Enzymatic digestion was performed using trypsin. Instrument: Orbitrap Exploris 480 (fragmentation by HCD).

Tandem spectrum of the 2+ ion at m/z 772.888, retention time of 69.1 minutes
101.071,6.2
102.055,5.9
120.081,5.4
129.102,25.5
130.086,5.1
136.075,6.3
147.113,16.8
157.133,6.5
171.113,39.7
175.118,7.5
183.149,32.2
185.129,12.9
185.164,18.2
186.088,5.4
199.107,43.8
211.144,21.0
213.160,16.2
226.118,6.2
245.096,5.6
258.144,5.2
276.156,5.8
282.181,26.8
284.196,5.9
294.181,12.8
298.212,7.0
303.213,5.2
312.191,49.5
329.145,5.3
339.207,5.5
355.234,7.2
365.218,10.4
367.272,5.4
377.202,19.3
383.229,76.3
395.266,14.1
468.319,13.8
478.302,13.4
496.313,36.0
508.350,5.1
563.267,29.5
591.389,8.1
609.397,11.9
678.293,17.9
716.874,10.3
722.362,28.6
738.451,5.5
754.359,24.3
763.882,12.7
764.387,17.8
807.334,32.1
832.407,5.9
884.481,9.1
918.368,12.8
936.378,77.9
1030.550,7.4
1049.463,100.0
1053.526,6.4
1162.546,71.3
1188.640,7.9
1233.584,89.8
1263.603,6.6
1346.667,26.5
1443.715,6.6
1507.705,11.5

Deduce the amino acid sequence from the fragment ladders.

Neutral precursor mass: 1543.761 Da, from m/z 772.888 at charge 2+.

The y-ion series, read from the C-terminus, with a start of 19.018 (water plus a proton):
y1 147.113: +128.095 = K
y2 276.156: +129.043 = E
y3 377.202: +101.046 = T
y? 563.267: +186.065 = possibly W, or A + D, or E + G
y? 678.293: +115.026 = D
y? 807.334: +129.041 = E
y? 936.378: +129.044 = E
y? 1049.463: +113.085 = L/I
y? 1162.546: +113.083 = L/I
y? 1233.584: +71.038 = A
y? 1346.667: +113.083 = L/I
y? 1443.715: +97.048 = P
From the end of the y ladder to the whole peptide (MH+): 101.05 = T

b ladder (N-terminus first), start = proton (1.007):
b2 199.107: +198.100 = possibly P + T
b3 312.191: +113.084 = L/I
b4 383.229: +71.038 = A
b5 496.313: +113.084 = L/I
b6 609.397: +113.084 = L/I

Sequence with mass gaps: TPLALLEED{186.065}TEK. L stands for leucine or isoleucine, which have the same mass.

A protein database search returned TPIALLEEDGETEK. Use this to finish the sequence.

GE accounts for the 186.065 gap (calc. 186.064).
The peptide's calculated mass is 1543.762 Da.

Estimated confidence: 0.99
Fragment matches: 147.11 y1, 276.16 y2, 377.20 y3, 563.27 y5, 678.29 y6, 807.33 y7, 936.38 y8, 1049.46 y9, 1162.55 y10, 1233.58 y11, 1346.67 y12, 1443.72 y13, 722.36 y13²⁺, 199.11 b2, 312.19 b3, 383.23 b4, 496.31 b5, 609.40 b6, 129.10 y1-H2O, 130.09 y1-NH3, 258.14 y2-H2O, 918.37 y8-H2O, 294.18 b3-H2O, 365.22 b4-H2O, 478.30 b5-H2O, 591.39 b6-H2O, 171.11 a2, 284.20 a3, 355.23 a4, 468.32 a5, 763.88 precursor-H2O²⁺, 157.13 int. IA-CO, 183.15 int. PI-CO, 185.13 int. IA, 211.14 int. PI, 282.18 int. PIA, 298.21 int. IAL, 395.27 int. PIAL, 508.35 int. PIALL, 102.06 imm. E, 764.39 precursor-H2O²⁺ isotope